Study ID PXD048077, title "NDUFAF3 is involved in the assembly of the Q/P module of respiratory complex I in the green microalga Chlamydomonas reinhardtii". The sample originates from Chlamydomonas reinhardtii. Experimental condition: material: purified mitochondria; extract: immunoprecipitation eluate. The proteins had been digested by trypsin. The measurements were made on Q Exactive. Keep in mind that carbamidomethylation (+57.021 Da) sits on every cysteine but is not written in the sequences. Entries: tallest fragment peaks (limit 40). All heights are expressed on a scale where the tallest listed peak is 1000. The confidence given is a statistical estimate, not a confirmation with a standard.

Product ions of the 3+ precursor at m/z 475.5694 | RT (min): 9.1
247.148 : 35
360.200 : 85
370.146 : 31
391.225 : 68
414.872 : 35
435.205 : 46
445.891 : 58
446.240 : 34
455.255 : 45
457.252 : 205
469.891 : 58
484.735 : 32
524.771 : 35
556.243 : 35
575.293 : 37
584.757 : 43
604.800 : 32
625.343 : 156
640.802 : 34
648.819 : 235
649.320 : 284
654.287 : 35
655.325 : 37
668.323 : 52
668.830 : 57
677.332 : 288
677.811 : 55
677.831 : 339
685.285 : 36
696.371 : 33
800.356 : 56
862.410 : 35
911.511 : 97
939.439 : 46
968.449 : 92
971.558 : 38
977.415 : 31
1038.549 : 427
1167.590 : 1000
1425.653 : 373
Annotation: y4 = 360.20; y5 +P = 457.25; y7 +PA = 625.34; y8++ +R = 391.23; y9++ +Q = 455.26; y10 +E = 1038.55; y11 +E = 1167.59; y12++ +E = 648.82; y13++ +G = 677.33; b7 = 800.36; b9 +PA = 968.45; y11-H2O++ = 575.29; y13-H2O++ = 668.32; p-NH3+++ = 469.89; y12++ 13C = 649.32; y13-H2O++ 13C = 668.83; y13++ 13C = 677.83
Peptide candidates:
1) AGEEEQRPAPAGGR	99%
Chemical formula: C57H93N21O22 | Theoretical neutral mass: 1423.6804 Da | Precursor error: +4.2 ppm | Share of listed intensity explained: 73% | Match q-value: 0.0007 | Protein match: Citrate synthase (CHLRE_03g149100v5, A0A2K3DVJ7) | Protein's organism: Chlamydomonas reinhardtii | Observed mass: 1423.686 Da | Cleavage: one end was not made by the enzyme | Order not fixed by the main ion series: P8-A9, A11-R14